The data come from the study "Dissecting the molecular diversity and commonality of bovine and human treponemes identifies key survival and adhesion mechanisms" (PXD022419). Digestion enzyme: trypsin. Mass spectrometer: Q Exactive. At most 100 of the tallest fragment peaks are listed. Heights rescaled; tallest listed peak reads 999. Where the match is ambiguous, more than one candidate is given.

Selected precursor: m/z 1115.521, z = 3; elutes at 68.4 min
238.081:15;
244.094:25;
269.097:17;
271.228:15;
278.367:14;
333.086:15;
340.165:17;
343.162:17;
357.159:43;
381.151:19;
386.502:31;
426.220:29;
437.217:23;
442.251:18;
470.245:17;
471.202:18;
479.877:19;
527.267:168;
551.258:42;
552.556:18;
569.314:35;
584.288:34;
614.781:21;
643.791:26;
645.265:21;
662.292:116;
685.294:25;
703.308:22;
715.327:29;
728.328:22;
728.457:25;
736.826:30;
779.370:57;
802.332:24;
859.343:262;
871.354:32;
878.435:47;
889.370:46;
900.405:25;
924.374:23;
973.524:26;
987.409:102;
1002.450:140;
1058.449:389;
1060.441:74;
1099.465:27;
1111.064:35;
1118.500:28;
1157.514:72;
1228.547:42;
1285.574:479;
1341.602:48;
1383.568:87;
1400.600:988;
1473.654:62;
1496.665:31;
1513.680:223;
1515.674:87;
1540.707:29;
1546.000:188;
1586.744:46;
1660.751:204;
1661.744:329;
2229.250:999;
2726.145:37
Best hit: TDKDGWDAINPQMLVFIN[Deamidated]GAVAQGC[Carbamidomethyl]DTNHR
Reliability: 99%
Modified residues: deamidation on N18 and carbamidomethylation on C25 | Elemental formula: C142H218N42O48S2 | Share of listed intensity explained: 66% | Cleavages seen: 17 of 29 | Measured neutral mass: 3343.541 Da | Residues the ladder does not order: T1-W6, D7-A8, N10-Q12, L14-V15, C25-D26, N28-R30
Peaks accounted for: 244.09 [N[Deamidated]GA internal] | 333.09 [GC[Carbamidomethyl]D internal] | 340.17 [NPQ internal] | 343.16 [N[Deamidated]GAV internal] | 357.16 [PQM internal] | 426.22 [y3] | 470.25 [PQML internal] | 471.20 [NPQM internal] | 527.27 [y4] | 569.31 [PQMLV internal] | 614.78 [y11²⁺] | 662.29 [b12-H2O²⁺] | 685.29 [b6-H2O] | 703.31 [b6] | 728.33 [b13-NH3²⁺] | 736.83 [b13²⁺] | 802.33 [y6] | 859.34 [y7] | 871.35 [b8-H2O] | 889.37 [b8] | 987.41 [y8] | 1002.45 [b9] | 1058.45 [y9] | 1099.47 [b10-NH3] | 1157.51 [y10] | 1228.55 [y11] | 1285.57 [y12] | 1341.60 [b12] | 1383.57 [y13-NH3] | 1400.60 [y13] | 1496.67 [y14-NH3] | 1513.68 [y14] | 1660.75 [y15] | 1661.74 [y15+i]